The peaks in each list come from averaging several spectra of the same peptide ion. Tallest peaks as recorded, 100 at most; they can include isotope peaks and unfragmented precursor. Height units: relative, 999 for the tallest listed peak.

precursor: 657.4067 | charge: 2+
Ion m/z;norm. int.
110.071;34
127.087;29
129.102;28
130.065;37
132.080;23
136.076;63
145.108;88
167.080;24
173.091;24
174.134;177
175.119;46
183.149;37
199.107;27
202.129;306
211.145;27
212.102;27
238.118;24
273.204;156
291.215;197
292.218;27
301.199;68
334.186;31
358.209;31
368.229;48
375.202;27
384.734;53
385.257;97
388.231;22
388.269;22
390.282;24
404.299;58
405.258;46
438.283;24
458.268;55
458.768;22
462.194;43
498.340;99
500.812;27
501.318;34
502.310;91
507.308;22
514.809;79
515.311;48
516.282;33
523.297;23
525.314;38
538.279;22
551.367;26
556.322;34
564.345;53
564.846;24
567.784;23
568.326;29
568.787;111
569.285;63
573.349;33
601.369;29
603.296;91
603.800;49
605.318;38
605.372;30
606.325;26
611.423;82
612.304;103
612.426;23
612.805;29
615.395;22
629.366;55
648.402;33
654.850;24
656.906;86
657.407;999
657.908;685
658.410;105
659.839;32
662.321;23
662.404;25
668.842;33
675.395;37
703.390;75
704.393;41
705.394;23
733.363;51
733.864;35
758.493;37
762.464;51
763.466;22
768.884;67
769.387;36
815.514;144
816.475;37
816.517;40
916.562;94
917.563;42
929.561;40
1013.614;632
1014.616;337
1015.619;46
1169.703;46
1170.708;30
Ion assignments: y1 = 175.12, y3 = 385.26, y4 = 498.34, y5 = 611.42, y6 = 758.49, y7 = 815.51, y8 = 916.56, y9 = 1013.61, y9 2+ = 507.31, b1 = 202.13, b2 = 301.20, b5 = 556.32, b6 = 703.39, b7 = 816.48, b8 = 929.56, y3-NH3 = 368.23, a1 = 174.13, a2 = 273.20, a6 = 675.40, prec-H2O 2+ = 648.40, prec 2+ = 657.41, internal-LP-CO = 183.15, internal-PT = 199.11, internal-LP = 211.15, internal-PTGFI = 516.28, internal-PTGFIL = 629.37, cleaved tag = 145.11, y5 isotope = 612.43, prec 2+ isotope = 657.91, prec 2+ 2nd isotope = 658.41, b6 isotope = 704.39, b6 2nd isotope = 705.39, y7 isotope = 816.52, y8 isotope = 917.56, y9 isotope = 1014.62, y9 2nd isotope = 1015.62
Matches:
  (+144.10)-GVPTGFILPIR - 0.99
Molecular formula: C60[13C]3H104N15[15N]O14
Theoretical neutral mass: 1312.7989 Da
Intensity explained: 64%
Bond coverage: 9 of 10

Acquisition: Taxonomy: Plasmodium falciparum. The fragmentation method was HCD.